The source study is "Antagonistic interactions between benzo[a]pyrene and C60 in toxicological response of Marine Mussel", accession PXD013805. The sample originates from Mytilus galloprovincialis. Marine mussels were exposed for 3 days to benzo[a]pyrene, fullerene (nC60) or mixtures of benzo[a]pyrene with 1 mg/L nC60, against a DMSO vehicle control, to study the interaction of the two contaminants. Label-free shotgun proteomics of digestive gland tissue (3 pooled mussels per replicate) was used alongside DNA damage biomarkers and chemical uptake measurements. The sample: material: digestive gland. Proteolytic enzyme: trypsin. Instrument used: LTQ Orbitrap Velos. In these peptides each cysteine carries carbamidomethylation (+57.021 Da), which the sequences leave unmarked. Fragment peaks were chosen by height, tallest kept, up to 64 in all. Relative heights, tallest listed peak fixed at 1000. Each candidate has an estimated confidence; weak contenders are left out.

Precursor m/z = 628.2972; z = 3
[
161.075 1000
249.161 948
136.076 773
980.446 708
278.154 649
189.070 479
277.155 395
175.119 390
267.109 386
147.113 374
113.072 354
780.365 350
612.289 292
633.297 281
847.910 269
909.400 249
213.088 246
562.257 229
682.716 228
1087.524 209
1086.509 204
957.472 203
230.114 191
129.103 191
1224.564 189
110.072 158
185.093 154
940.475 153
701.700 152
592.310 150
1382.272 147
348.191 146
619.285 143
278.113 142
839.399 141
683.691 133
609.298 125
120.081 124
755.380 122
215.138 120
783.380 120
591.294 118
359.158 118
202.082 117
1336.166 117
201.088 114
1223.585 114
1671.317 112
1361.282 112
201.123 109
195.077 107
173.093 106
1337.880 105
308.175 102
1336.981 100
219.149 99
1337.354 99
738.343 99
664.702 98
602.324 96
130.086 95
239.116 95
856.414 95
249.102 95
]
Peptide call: GMETAGIHETTYNSIMK - high, 99%
Modifications: none | Monoisotopic mass: 1881.8601 Da | Error: +5.1 ppm | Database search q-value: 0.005 | Measured neutral mass: 1881.870 Da
Ion assignments: 110.072 H immonium | 129.103 y1-H2O | 130.086 y1-NH3 | 136.076 Y immonium | 147.113 y1 | 161.075 a2 | 189.070 b2 | 230.114 internal-TAG | 278.154 y2 | 359.158 internal-ETAG | 592.310 y5 | 612.289 y10 2+ | 738.343 y6-NH3 | 755.380 y6 | 783.380 y14 2+ | 839.399 y7-NH3 | 847.910 y15 2+ | 856.414 y7 | 957.472 y8 | 1086.509 y9 | 1223.585 y10